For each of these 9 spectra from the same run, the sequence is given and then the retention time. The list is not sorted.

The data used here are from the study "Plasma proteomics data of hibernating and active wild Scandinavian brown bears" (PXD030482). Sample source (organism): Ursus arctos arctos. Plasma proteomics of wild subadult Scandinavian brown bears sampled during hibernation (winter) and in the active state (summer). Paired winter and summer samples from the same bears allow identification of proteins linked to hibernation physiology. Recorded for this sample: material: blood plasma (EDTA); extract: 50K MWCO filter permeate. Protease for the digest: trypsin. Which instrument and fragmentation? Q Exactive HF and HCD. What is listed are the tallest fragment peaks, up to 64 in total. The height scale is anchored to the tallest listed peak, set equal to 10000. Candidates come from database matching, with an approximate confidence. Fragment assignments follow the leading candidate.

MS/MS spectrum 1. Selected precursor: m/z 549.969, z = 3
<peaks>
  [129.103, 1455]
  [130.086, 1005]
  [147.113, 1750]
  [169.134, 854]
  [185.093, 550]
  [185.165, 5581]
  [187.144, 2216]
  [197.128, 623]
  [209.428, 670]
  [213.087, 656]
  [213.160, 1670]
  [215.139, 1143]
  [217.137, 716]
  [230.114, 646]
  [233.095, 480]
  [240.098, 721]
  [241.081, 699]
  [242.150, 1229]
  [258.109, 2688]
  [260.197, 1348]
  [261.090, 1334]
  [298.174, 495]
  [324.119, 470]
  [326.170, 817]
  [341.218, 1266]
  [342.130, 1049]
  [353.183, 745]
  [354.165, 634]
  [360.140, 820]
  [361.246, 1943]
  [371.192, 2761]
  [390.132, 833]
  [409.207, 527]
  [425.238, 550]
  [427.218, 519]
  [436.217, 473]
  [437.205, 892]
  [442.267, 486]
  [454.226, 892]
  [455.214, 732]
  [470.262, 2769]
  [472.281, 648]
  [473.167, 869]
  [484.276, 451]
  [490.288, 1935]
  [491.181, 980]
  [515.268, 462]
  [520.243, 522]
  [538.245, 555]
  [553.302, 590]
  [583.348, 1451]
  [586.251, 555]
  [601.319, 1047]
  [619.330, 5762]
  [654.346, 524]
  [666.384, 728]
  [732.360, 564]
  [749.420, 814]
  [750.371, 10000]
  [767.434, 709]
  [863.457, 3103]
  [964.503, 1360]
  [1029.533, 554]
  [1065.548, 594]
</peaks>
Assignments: y1 at 147.11, y2 at 260.20, y3 at 361.25, y4 at 490.29, y5 at 619.33, y6 at 750.37, y7 at 863.46, y8 at 964.50, y9 at 1065.55, y11++ at 654.35, b2 at 213.16, b3 at 341.22, b4 at 470.26, b5 at 583.35, y1-H2O at 129.10, y1-NH3 at 130.09, y4-H2O at 472.28, y5-H2O at 601.32, y6-H2O at 732.36, b6-H2O at 666.38, b7-H2O at 767.43, a2 at 185.17, a4 at 442.27, internal LT-CO at 187.14, internal LT-H2O at 197.13, internal LT at 215.14, internal QE-CO at 230.11, internal ME-CO at 233.10, internal QE-H2O at 240.10, internal IQ at 242.15, internal QE at 258.11, internal ME at 261.09, internal EET-H2O at 342.13, internal IQE-H2O at 353.18, internal EET at 360.14, internal IQE at 371.19, internal MEE at 390.13, internal IQEL at 484.28, internal MEET at 491.18
Top candidate: VIQELTTLMEETLK
Estimated confidence: 99%
RT: 40.9 min

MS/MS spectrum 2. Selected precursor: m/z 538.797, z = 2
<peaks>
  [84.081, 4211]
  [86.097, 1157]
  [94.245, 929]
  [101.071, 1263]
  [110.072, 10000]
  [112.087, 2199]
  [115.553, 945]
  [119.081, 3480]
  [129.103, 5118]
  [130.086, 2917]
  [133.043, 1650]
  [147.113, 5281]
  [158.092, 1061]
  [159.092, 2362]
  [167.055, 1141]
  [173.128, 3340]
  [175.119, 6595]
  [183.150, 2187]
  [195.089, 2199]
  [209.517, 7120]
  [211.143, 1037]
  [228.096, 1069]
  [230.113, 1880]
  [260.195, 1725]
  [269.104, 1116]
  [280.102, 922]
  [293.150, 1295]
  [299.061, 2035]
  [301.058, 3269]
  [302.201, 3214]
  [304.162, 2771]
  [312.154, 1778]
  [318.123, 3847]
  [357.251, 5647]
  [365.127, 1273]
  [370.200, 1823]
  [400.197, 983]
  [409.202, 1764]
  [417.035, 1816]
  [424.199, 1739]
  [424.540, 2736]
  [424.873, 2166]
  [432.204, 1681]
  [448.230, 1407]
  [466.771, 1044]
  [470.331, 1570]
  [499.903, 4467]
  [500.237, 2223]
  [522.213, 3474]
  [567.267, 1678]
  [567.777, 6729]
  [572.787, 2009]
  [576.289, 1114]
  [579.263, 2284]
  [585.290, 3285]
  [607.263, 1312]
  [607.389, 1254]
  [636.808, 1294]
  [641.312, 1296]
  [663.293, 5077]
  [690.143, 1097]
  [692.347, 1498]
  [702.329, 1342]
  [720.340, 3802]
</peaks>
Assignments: y1 at 147.11, y2 at 260.20, y3 at 357.25, y4 at 470.33, y5 at 607.39, y8++ at 466.77, b6 at 607.26, b7 at 720.34, b8++ at 409.20, y1-H2O at 129.10, y1-NH3 at 130.09, b3-H2O at 228.10, b7-H2O at 702.33, b8-H2O++ at 400.20, a6 at 579.26, a7 at 692.35, imm. K-NH3 at 84.08, imm. L/I at 86.10, imm. H at 110.07
Top candidate: GSTSHHLPLK
Estimated confidence: 99%
RT: 17.3 min

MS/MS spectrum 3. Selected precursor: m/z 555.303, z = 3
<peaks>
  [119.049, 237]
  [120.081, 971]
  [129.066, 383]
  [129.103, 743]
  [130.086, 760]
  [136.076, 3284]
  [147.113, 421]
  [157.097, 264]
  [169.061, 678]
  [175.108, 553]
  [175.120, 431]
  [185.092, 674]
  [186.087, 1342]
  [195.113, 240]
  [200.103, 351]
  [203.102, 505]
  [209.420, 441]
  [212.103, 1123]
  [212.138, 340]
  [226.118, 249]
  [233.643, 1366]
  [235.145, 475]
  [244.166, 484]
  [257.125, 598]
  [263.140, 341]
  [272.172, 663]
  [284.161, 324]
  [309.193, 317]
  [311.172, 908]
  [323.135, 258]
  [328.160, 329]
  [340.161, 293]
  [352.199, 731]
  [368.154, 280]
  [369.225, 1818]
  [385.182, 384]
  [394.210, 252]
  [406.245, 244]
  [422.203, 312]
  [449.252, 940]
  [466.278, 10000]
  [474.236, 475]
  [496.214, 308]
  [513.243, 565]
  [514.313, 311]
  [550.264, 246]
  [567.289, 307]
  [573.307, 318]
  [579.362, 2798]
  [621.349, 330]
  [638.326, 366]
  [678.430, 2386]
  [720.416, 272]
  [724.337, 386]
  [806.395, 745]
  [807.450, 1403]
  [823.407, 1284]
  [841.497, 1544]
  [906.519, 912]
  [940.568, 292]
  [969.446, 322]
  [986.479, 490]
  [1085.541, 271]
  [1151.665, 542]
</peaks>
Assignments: y1 at 175.12, y2 at 272.17, y3 at 369.23, y4 at 466.28, y4++ at 233.64, y5 at 579.36, y6 at 678.43, y7 at 841.50, y8 at 940.57, y10 at 1151.67, b2 at 186.09, b3 at 257.13, b4 at 385.18, b5 at 513.24, b7 at 724.34, b8 at 823.41, b9 at 986.48, b10 at 1085.54, y3-NH3 at 352.20, y4-NH3 at 449.25, b2-NH3 at 169.06, b4-NH3 at 368.15, b5-NH3 at 496.21, b9-NH3 at 969.45, internal PP at 195.11, internal QA at 200.10, internal PN at 212.10, internal QP at 226.12, internal VY-CO at 235.15, internal VY at 263.14, internal PNV at 311.17, internal QAQ at 328.16, internal QPN at 340.16, internal PNVY at 474.24, internal PNVYV at 573.31, imm. Y at 136.08
Top candidate: GQAQQPNVYVLPPPR
Estimated confidence: 99%
RT: 27.1 min

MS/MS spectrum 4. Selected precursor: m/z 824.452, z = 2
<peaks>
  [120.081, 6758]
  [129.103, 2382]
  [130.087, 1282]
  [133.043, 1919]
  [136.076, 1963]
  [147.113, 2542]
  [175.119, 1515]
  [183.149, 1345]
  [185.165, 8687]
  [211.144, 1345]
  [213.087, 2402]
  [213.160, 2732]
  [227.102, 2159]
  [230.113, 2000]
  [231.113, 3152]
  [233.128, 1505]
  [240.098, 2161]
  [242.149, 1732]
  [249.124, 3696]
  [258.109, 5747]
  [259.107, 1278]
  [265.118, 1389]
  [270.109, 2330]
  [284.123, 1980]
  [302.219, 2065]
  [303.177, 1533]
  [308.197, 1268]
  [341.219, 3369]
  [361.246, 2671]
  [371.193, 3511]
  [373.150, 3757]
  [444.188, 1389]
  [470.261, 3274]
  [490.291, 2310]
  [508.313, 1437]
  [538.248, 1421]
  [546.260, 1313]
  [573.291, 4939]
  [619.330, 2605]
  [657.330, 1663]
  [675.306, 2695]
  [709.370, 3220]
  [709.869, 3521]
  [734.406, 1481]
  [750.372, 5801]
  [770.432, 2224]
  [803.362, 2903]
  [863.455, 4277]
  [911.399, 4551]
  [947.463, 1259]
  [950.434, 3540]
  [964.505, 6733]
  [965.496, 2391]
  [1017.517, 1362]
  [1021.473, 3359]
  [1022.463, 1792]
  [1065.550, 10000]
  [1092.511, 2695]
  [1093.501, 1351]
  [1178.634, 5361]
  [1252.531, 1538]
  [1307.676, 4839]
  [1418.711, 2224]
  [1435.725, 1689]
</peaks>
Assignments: y1 at 147.11, y3 at 361.25, y4 at 490.29, y5 at 619.33, y6 at 750.37, y7 at 863.46, y8 at 964.51, y9 at 1065.55, y10 at 1178.63, y11 at 1307.68, y12 at 1435.73, b2 at 213.16, b3 at 341.22, b4 at 470.26, y1-H2O at 129.10, y1-NH3 at 130.09, y12-NH3 at 1418.71, y12-H2O++ at 709.37, a2 at 185.17, internal QE-CO at 230.11, internal QE-H2O at 240.10, internal IQ at 242.15, internal QE at 258.11, internal IQE at 371.19, y12-H2O++ isotope at 709.87
Top candidate: VIQELTTLMEETLK
Estimated confidence: 99%
RT: 40.9 min

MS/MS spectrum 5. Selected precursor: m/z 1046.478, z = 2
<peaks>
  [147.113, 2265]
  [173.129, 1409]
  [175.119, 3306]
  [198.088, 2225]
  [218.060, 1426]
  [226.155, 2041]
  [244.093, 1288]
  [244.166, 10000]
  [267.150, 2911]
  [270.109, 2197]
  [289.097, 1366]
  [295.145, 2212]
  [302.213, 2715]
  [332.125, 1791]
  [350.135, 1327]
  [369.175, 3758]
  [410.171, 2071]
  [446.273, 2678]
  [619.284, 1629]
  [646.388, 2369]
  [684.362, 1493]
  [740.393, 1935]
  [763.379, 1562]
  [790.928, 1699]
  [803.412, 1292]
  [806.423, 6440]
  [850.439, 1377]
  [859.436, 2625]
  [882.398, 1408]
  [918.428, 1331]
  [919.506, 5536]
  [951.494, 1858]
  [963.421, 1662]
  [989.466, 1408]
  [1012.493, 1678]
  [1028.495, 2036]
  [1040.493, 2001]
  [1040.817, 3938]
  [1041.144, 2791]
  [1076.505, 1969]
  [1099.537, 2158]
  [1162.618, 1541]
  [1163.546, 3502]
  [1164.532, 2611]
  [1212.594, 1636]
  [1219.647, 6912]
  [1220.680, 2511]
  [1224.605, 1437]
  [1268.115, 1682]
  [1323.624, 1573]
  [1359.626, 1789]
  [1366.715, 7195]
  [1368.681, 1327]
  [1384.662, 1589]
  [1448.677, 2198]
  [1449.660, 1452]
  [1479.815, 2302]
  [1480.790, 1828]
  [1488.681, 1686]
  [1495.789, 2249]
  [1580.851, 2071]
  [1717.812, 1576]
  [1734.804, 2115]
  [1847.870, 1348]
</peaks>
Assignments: y1 at 147.11, y2 at 244.17, y5 at 619.28, y7 at 803.41, y8 at 918.43, y9 at 989.47, y10 at 1076.51, y11 at 1163.55, y14 at 1448.68, b2 at 295.15, b3 at 410.17, y2-H2O at 226.16, y11-CH4SO at 1099.54, a2 at 267.15, internal FDS-H2O at 332.13, internal FDS at 350.14
Top candidate: FFDSFGDLSSADAIM(ox)NNPK
Estimated confidence: 90%
RT: 35.8 min

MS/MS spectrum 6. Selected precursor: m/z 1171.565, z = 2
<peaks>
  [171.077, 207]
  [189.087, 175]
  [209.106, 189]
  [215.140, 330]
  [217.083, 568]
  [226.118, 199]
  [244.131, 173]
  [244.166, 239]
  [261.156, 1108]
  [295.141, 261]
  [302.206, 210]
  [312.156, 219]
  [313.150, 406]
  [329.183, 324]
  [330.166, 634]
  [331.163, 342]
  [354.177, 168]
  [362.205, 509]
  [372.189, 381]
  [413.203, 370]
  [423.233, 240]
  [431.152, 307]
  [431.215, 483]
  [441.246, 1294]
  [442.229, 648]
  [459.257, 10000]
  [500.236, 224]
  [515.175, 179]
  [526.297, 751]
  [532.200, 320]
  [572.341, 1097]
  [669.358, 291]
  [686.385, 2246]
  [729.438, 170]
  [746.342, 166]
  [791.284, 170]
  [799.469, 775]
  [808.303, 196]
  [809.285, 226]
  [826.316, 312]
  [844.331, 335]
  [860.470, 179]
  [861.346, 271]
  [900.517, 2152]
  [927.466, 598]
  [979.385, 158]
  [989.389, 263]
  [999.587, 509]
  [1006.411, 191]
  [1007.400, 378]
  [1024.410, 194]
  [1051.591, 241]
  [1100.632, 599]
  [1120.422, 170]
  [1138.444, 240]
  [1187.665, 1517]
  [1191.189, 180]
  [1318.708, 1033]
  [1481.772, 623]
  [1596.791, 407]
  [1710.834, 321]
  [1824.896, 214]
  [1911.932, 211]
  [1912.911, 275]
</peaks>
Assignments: y2 at 261.16, y3 at 362.21, y4 at 459.26, y5 at 572.34, y6 at 686.39, y7 at 799.47, y8 at 900.52, y9 at 999.59, y10 at 1100.63, y11 at 1187.67, y12 at 1318.71, y13 at 1481.77, y14 at 1596.79, y15 at 1710.83, y16 at 1824.90, y17 at 1911.93, b2 at 217.08, b3 at 330.17, b4 at 431.22, y2-NH3 at 244.13, y4-H2O at 441.25, y4-NH3 at 442.23, y6-NH3 at 669.36, b3-H2O at 312.16, b4-H2O at 413.20, b5-H2O at 500.24, b8-NH3 at 844.33, b9-H2O at 1006.41, b9-NH3 at 1007.40, b10-NH3 at 1138.44, a2 at 189.09, internal LT at 215.14, internal PTN-H2O at 295.14, internal PTN at 313.15, internal TIN at 329.18, internal SNND at 431.15
Top candidate: TDLTSNNDYMSTVTINIPTNK
Estimated confidence: 99%
RT: 33.4 min

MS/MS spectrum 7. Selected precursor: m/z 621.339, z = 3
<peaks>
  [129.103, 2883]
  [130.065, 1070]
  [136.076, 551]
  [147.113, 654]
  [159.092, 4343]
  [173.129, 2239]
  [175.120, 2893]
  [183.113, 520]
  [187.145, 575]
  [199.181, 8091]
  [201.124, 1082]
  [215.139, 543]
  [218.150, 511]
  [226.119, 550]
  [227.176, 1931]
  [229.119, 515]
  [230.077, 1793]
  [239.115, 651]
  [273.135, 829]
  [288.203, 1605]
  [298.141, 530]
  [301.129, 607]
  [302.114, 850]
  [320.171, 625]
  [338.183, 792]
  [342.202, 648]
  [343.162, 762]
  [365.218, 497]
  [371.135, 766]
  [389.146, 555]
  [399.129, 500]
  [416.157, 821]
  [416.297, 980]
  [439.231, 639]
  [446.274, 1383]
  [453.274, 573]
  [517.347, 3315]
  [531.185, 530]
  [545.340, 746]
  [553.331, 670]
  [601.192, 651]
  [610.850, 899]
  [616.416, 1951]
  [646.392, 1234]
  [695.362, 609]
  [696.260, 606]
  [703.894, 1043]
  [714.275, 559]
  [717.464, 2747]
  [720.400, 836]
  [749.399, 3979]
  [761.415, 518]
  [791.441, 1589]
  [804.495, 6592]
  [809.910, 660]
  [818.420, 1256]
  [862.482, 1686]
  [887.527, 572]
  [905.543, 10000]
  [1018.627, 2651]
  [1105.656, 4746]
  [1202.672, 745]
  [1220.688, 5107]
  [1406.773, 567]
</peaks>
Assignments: y1 at 175.12, y2 at 288.20, y3 at 416.30, y4 at 517.35, y5 at 616.42, y6 at 717.46, y7 at 804.50, y8 at 905.54, y8++ at 453.27, y9 at 1018.63, y10 at 1105.66, y10++ at 553.33, y11 at 1220.69, y11++ at 610.85, y12 at 1406.77, y12++ at 703.89, y14++ at 818.42, b2 at 227.18, b3 at 342.20, y8-H2O at 887.53, y11-H2O at 1202.67, y14-NH3++ at 809.91, a2 at 199.18, internal SL-CO at 173.13, internal SL-H2O at 183.11, internal LT-CO at 187.15, internal SL at 201.12, internal LT at 215.14, internal LD at 229.12, internal DN at 230.08, internal NW-CO at 273.14, internal NW at 301.13, internal WD at 302.11, internal LDN at 343.16, internal WDS-H2O at 371.14, internal WDS at 389.15, internal DNW at 416.16, internal DNWD at 531.19, imm. W at 159.09
Top candidate: LLDNWDSLTSTVTKLR
Estimated confidence: 99%
RT: 35.1 min

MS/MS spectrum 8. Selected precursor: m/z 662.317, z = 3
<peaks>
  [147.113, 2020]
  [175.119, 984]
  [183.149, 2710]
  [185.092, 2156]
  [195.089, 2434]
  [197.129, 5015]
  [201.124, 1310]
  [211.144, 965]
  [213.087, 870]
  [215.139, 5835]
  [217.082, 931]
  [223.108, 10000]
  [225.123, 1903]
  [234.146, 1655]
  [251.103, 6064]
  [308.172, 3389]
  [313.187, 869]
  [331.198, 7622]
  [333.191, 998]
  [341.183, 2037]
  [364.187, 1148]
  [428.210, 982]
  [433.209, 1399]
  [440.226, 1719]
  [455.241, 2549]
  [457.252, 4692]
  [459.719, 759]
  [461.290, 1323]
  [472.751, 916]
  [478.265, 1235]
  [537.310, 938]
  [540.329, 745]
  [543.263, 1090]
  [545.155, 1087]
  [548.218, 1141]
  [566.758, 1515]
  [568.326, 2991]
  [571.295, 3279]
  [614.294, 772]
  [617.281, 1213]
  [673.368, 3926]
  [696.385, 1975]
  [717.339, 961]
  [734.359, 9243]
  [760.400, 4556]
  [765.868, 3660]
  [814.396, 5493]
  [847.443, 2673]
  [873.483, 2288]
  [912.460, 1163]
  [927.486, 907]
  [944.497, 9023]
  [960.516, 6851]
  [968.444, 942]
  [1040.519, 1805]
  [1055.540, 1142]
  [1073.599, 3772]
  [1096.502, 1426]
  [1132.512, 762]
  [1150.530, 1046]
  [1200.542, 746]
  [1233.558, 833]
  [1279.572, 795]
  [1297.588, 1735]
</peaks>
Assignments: y1 at 147.11, y2 at 234.15, y3 at 331.20, y4 at 478.27, y8 at 968.44, y9 at 1096.50, y10 at 1233.56, y10++ at 617.28, y12++ at 717.34, y13++ at 765.87, y14++ at 814.40, y14+++ at 543.26, y3-H2O at 313.19, b2-H2O at 225.12, a2 at 215.14, internal TFPS at 433.21
Top candidate: EIDPPSLHQEEMTFPSK
Estimated confidence: 99%
RT: 27.9 min

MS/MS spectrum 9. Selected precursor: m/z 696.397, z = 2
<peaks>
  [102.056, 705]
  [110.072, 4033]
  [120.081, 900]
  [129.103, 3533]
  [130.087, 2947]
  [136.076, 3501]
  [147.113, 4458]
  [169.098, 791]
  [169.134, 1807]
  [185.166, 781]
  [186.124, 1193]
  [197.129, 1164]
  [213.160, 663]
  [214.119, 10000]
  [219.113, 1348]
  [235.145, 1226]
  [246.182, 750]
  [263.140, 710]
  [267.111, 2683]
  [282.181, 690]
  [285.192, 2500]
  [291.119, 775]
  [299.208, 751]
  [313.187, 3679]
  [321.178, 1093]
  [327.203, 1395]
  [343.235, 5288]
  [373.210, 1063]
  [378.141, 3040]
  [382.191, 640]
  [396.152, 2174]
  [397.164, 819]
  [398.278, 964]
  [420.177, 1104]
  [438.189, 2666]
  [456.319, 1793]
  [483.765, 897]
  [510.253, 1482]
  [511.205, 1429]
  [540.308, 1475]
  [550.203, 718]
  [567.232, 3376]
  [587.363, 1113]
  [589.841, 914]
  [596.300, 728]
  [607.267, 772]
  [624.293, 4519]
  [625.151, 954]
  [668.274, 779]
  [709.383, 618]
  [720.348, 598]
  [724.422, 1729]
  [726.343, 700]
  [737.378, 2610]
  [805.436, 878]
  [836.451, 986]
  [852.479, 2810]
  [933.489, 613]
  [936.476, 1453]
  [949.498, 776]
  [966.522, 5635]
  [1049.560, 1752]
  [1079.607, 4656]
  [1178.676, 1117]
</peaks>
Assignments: y1 at 147.11, y2 at 246.18, y3 at 343.24, y4 at 456.32, y5 at 587.36, y6 at 724.42, y8 at 852.48, y9 at 966.52, y9++ at 483.77, y10 at 1079.61, y11 at 1178.68, y11++ at 589.84, b3 at 214.12, b4 at 313.19, b9 at 805.44, b10 at 936.48, b11 at 1049.56, y1-H2O at 129.10, y1-NH3 at 130.09, y9-NH3 at 949.50, a3 at 186.12, a4 at 285.19, internal PV-CO at 169.13, internal VL-CO at 185.17, internal PV at 197.13, internal VL at 213.16, internal VLN at 327.20, internal HML at 382.19, internal GAHM at 397.16, imm. H at 110.07
Top candidate: GGVVLNGAHMLPVK
Estimated confidence: 99%
RT: 26.0 min